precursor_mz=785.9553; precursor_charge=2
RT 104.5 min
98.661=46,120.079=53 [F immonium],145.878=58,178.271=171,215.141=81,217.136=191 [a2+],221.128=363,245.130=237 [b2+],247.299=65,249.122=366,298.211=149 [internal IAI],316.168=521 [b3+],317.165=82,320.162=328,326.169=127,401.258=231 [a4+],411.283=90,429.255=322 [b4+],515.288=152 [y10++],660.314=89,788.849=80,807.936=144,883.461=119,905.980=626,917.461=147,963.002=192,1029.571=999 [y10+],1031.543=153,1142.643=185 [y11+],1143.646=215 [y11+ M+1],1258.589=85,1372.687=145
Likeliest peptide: MIAILPPANVASFVK, 85%; alternatively something else, 15%
Modifications: none | Calculated mass: 1569.8953 Da | Backbone bonds with an ion: 4 of 14 | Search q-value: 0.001 | Precursor neutral mass: 1569.896 Da | Termini: one end was not made by the enzyme

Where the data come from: Conditions of this sample: organism: Saccharomyces cerevisiae. Proteins were cut into peptides with trypsin. MS/MS fragmentation: HCD.